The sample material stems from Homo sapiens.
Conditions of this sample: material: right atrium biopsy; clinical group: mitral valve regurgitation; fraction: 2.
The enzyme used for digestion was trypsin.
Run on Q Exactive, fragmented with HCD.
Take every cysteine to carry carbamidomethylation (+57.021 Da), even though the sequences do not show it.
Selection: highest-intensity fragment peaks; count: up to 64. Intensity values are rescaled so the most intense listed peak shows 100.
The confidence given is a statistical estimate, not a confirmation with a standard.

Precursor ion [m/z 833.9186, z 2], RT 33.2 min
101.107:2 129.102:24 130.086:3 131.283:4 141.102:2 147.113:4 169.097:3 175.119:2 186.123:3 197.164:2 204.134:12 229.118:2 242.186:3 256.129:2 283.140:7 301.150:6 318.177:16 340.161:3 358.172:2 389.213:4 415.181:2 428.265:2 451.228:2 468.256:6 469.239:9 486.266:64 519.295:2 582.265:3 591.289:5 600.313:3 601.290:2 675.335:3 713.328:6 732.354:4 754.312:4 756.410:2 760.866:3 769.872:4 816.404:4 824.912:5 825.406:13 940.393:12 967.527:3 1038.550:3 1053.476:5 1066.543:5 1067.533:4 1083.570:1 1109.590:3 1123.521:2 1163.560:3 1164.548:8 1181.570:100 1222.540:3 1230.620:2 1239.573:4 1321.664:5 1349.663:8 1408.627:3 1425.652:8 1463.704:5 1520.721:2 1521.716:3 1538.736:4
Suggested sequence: KLWGDRYFDPANGK [firm]
Modifications: none | Error: -2.2 ppm | Neutral mass: 1665.823 Da | Stretches of unproven order: G4-D5, Y7-F8
Explained peaks: 147.113 [y1]; 204.134 [y2]; 318.177 [y3]; 389.213 [y4]; 486.266 [y5]; 601.290 [y6]; 1067.533 [y9]; 1239.573 [y11]; 1425.652 [y12]; 713.328 [y12^2]; 1538.736 [y13]; 769.872 [y13^2]; 242.186 [b2]; 428.265 [b3]; 600.313 [b5]; 756.410 [b6]; 1066.543 [b8]; 1181.570 [b9]; 591.289 [b9^2]; 1349.663 [b11]; 675.335 [b11^2]; 1463.704 [b12]; 732.354 [b12^2]; 1520.721 [b13]; 760.866 [b13^2]; 129.102 [y1-18]; 130.086 [y1-17]; 186.123 [y2-18]; 301.150 [y3-17]; 469.239 [y5-17]; 1222.540 [y11-17]; 1408.627 [y12-17]; 1521.716 [y13-17]; 468.256 [b4-17]; 1163.560 [b9-18]; 1164.548 [b9-17]; 101.107 [a1]; 1038.550 [a8]; 1321.664 [a11]; 824.912 [prec-18^2]; 825.406 [prec-17^2]; 141.102 [PA-28 internal]; 169.097 [PA internal]; 283.140 [PAN internal]; 340.161 [PANG internal]; 582.265 [DRYF internal]